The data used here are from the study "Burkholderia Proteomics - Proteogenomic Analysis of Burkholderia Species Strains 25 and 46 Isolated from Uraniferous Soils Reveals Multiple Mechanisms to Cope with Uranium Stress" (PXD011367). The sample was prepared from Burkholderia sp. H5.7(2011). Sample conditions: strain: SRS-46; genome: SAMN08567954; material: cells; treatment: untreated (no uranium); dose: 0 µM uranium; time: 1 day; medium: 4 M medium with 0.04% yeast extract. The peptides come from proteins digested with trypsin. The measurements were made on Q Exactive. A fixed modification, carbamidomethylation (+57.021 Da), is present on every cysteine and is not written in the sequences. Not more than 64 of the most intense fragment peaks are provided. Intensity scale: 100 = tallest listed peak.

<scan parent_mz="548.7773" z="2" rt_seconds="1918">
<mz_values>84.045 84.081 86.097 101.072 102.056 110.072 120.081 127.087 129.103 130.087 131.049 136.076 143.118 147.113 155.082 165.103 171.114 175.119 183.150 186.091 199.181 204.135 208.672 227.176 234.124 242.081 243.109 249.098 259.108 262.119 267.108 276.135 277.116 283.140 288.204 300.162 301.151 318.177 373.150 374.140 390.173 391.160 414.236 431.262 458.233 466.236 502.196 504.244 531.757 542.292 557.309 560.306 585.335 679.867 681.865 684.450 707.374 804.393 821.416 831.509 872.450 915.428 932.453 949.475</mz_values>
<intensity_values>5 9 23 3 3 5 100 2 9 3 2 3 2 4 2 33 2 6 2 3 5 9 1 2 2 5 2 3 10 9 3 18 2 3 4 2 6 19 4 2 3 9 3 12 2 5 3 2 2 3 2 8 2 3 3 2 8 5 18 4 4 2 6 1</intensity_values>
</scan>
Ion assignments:
immonium F 120.081
immonium L/I 86.097
y3 318.177
y7 821.416
b2 276.135
y4 431.262
b2-NH3 259.108
y1-H2O 129.103
int NF 262.119
y2 204.135
int NFE 391.160
immonium K-NH3 84.081
y5 560.306
y6 707.374
y3-NH3 301.151
y8-NH3 932.453
y7-NH3 804.393
y8-H2O++ 466.236
immonium E-H2O 84.045
b3-NH3 373.150
y1 147.113
b3 390.173
y4-NH3 414.236
immonium Q 101.072
immonium E 102.056
y1-NH3 130.087
y5-H2O 542.292
int NFEI 504.244
int NF-CO 234.124
int FE 277.116
int QN 243.109
y8 949.475
Call: FQNFEINGK (confidence 99%)
PTMs: none
Calculated monoisotopic mass: 1095.5349 Da
Precursor error: +4.7 ppm
Intensity explained: 74%
Bonds covered: 8 of 8
Stretches of unproven order: none